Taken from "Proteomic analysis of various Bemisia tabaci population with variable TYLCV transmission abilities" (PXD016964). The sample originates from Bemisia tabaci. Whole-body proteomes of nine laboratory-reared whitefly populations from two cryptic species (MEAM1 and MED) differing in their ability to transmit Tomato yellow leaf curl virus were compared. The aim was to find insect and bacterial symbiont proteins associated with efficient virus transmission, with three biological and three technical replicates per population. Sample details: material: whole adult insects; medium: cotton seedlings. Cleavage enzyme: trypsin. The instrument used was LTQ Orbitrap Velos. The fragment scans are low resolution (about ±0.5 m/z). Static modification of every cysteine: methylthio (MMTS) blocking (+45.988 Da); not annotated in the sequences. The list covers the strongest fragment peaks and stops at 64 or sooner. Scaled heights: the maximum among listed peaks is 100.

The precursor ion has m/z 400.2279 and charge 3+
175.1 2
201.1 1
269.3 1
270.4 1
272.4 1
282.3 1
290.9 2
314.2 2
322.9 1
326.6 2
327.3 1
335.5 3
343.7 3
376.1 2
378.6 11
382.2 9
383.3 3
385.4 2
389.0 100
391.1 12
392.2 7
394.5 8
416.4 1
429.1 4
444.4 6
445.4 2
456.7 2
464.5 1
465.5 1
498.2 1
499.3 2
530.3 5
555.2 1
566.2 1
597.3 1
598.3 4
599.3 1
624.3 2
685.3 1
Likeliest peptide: LRPYPQTAPR
Chance of being right: 0.99
Mods: none
Chemical formula: C54H87N17O14
Monoisotopic mass: 1197.6618 Da
Mass error: +0.0 ppm
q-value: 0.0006
Source protein: Methionine aminopeptidase (BEMITA_LOCUS523, A0A9P0G2P4)
Species: Bemisia tabaci
Neutral mass: 1197.662 Da
Peak labels:
mz,ion
335.5,y6(2+)
378.6,b6(2+)
394.5,precursor-18(3+)
429.1,b7(2+)
444.4,y4
445.4,y4 iso1
530.3,b4